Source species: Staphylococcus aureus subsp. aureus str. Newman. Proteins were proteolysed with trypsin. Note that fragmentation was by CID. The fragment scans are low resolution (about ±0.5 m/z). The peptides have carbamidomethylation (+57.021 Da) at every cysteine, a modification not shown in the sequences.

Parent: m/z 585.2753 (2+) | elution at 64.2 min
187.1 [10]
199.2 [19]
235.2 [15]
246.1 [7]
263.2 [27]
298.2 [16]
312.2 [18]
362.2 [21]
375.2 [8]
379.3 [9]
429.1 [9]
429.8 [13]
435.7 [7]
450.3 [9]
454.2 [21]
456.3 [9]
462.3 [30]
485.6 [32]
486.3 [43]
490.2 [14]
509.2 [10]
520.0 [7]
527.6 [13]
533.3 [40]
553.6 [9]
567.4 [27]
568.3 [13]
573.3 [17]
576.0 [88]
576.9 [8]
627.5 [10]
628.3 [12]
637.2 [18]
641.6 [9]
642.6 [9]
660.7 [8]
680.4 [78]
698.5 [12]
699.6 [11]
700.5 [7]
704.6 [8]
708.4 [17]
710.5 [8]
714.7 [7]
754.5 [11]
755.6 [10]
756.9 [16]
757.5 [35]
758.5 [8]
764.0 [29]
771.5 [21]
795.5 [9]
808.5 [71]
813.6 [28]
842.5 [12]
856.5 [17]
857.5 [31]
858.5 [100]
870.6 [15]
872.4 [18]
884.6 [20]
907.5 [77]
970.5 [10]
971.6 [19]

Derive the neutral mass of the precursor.
Mass (neutral) 1168.536 Da, computed as (m/z − 1.00728) × 2.

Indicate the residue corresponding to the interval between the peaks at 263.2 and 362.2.
A residue mass of 99.1, that of valine (V), matches the observed gap of 99.0.

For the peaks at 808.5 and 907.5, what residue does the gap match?
The gap comes to 99.0. The residue that fits is valine (V), residue mass 99.1.

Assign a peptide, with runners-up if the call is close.
1. MMVQFASEAR - near certain

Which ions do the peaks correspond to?
235.2 = a(2), 263.2 = b(2), 362.2 = b(3), 375.2 = y(3), 462.3 = y(4), 490.2 = b(4), 520.0 = y(9)^2, 533.3 = y(5), 576.0 = precursor-H2O^2, 680.4 = y(6), 708.4 = b(6), 795.5 = b(7), 808.5 = y(7), 907.5 = y(8)

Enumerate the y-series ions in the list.
y3, y4, y5, y6, y7, y8 and y9.

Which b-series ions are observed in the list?
b2, b3, b4, b6 and b7.

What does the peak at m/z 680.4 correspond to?
The peak at m/z 680.4 is assigned to y(6), which represents the last 6 residues (FASEAR), charge 1+.